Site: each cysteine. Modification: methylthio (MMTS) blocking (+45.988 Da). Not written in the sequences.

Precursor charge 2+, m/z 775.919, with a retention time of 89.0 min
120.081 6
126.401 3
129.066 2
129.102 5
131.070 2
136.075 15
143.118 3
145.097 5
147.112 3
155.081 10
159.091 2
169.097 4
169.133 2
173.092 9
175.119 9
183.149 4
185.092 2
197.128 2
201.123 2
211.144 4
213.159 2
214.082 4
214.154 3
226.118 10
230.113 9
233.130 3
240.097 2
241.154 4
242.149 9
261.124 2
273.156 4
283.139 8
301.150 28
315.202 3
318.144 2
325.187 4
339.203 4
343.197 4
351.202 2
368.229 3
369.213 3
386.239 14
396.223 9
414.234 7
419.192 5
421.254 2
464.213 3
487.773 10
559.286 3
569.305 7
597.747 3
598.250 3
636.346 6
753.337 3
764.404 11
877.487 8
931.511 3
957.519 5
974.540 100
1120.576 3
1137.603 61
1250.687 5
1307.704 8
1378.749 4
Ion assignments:
mz,ion
175.119,y1
421.254,y3
636.346,y5
764.404,y6
877.487,y7
974.540,y8
487.773,y8 2+
1137.603,y9
569.305,y9 2+
1250.687,y10
1307.704,y11
1378.749,y12
173.092,b2
301.150,b4
414.234,b5
957.519,y8-NH3
1120.576,y9-NH3
155.081,b2-H2O
226.118,b3-H2O
283.139,b4-H2O
396.223,b5-H2O
559.286,b6-H2O
145.097,a2
273.156,a4
386.239,a5
129.066,int. AG
183.149,int. PL-CO
211.144,int. PL
214.154,int. LQ-CO
230.113,int. TAG
233.130,int. YP-CO
242.149,int. LQ
261.124,int. YP
339.203,int. PLQ
343.197,int. TAGI
120.081,imm F
136.075,imm Y
ID: ATAGIYPLQNTFVR - 99%
Cleavages seen: 10 of 13

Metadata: Species: Marchantia polymorpha. The proteins had been digested by trypsin. The spectra come from Orbitrap Exploris 480, and fragmentation was by HCD.